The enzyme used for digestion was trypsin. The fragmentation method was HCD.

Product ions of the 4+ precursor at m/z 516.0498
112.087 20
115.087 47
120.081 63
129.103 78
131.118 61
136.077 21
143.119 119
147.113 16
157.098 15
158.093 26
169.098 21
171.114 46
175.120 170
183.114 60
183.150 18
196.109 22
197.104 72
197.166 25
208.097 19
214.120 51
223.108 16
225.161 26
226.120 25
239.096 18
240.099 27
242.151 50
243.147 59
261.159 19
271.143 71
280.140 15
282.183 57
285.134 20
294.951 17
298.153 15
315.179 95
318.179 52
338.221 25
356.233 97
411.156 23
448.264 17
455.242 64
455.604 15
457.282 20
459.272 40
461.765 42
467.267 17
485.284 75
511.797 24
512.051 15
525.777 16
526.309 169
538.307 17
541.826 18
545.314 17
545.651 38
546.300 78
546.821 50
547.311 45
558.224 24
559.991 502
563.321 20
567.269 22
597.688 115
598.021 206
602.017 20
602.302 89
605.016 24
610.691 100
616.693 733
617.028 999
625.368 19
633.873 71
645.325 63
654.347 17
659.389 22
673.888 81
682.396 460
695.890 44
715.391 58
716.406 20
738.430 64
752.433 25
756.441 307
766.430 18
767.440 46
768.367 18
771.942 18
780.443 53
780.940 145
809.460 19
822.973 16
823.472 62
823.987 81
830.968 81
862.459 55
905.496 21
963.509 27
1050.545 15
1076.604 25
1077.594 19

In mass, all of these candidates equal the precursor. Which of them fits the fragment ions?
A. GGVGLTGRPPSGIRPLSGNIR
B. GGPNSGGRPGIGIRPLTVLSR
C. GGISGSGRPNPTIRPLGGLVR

A fits best. Compare the matched b and y ions: 14 for A, 1 for B and 4 for C.

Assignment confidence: high
Fragment annotation:
y1: 175.120
y4: 459.272
y5: 546.300
y6: 659.389
y7: 756.441
y10^2: 541.826
y12^2: 633.873
y13^2: 682.396
y15^3: 526.309
y16^3: 559.991
y17^3: 597.688
y18^3: 616.693
b3: 214.120
b4: 271.143
y1-NH3: 158.093
y7-H2O: 738.430
y8-NH3^2: 448.264
y13-NH3^2: 673.888
y15-NH3^2: 780.443
y16-NH3^2: 830.968
b3-H2O: 196.109
b6-H2O: 467.267
a4: 243.147
precursor-NH3^4: 511.797
int GV-CO: 129.103
int GL-CO: 143.119
int GV: 157.098
int GL: 171.114
int TGR: 315.179
imm R-NH3: 112.087
precursor-NH3^4 M+1: 512.051
y17^3 M+1: 598.021
y18^3 M+1: 617.028